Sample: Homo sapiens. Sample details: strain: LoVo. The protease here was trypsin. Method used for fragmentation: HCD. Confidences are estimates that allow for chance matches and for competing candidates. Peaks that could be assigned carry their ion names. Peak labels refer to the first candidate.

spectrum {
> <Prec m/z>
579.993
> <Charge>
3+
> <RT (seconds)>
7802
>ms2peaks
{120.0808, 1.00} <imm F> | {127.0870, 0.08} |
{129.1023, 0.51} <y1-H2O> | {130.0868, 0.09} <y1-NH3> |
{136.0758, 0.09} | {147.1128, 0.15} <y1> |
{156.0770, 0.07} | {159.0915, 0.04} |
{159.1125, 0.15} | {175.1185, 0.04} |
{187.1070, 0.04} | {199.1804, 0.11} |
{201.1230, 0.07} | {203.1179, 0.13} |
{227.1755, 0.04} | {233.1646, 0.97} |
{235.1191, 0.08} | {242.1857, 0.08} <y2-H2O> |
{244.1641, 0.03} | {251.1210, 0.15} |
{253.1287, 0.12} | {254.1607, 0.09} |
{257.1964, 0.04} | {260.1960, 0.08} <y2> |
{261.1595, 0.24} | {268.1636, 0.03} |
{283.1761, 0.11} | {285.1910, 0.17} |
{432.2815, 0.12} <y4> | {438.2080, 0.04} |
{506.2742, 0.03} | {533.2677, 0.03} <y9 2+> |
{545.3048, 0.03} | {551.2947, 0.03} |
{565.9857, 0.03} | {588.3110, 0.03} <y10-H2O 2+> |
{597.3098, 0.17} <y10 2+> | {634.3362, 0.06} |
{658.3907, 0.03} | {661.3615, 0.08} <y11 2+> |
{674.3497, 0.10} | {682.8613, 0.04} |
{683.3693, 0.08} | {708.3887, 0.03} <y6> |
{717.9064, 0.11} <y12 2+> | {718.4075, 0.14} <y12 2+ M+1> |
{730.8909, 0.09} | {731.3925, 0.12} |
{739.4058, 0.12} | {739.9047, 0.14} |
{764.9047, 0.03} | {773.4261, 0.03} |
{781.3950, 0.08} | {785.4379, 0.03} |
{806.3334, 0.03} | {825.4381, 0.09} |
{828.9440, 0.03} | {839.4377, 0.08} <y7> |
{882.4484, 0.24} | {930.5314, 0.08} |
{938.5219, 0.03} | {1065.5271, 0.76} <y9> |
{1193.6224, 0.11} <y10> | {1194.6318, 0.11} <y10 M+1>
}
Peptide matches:
1. (+43.01)-FIIKKPEMFETAIK (98%)
Mods: carbamylation on the N-terminus
Share of listed intensity explained: 45%
Backbone bonds with an ion: 9 of 13
Source protein: General transcription factor II-I (GTF2I, P78347)
Species: Homo sapiens
Precursor neutral mass: 1736.957 Da
Order taken from the database: F1-I2, P6-E7, F9-E10, T11-A12